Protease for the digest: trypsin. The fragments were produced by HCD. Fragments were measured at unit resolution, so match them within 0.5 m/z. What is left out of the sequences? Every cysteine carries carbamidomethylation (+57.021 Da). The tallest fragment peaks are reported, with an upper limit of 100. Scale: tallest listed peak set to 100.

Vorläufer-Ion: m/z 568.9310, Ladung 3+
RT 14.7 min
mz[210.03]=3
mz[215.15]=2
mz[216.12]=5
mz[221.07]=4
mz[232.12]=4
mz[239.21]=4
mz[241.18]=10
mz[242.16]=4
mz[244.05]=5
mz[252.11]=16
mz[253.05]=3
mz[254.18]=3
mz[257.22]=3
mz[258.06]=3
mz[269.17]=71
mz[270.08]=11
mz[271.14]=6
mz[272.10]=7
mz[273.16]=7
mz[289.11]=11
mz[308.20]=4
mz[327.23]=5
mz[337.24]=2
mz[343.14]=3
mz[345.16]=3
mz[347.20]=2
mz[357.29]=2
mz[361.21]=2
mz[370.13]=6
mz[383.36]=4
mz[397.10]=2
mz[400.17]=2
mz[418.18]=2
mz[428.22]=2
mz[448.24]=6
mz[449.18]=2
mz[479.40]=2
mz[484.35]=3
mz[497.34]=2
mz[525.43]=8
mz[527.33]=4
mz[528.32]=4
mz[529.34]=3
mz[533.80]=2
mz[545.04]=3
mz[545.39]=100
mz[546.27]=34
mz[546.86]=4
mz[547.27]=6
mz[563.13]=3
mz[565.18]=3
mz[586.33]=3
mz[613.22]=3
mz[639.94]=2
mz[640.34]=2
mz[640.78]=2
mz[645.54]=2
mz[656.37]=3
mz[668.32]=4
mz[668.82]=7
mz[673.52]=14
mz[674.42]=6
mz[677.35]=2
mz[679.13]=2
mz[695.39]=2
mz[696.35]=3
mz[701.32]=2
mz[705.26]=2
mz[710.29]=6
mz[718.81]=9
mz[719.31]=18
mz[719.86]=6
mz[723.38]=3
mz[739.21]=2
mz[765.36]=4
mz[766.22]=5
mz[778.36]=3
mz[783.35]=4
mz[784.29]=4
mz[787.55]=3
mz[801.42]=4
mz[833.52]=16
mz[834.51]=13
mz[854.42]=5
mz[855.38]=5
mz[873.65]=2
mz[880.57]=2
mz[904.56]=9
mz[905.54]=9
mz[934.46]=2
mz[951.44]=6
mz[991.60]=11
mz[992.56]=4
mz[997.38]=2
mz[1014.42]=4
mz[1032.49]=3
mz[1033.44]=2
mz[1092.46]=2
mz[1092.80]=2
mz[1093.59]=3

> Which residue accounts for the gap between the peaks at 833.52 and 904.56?
Gap 71.04: alanine (A), residue mass 71.04.

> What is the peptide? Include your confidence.
MHTGGETSACKPSSVR - confident, 99%

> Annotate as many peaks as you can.
a2+ = 241.18, b2-NH3+ = 252.11, b2+ = 269.17, y3+ = 361.21, y4+ = 448.24, b5+ = 484.35, y15+++ = 525.43, y5-H2O+ = 527.33, y5+ = 545.39, y5+ isotope = 546.27, y10++ = 546.86, y6+ = 673.52, y6+ isotope = 674.42, b7-H2O+ = 696.35, y14++ = 719.31, y15++ = 787.55, b8+ = 801.42, y7+ = 833.52, y8+ = 904.56, y9+ = 991.60, y9+ isotope = 992.56, b10+ = 1032.49

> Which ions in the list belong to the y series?
y3, y4, y5, y6, y7, y8, y9, y10, y14 and y15.

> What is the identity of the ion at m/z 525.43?
m/z: 525.43 | Ion: y15+++ | Description: the last 15 residues (HTGGETSACKPSSVR), charge 3+

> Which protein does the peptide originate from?
Dual specificity tyrosine-phosphorylation-regulated kinase 1A (DYRK1A, Q13627), residues 1 to 16.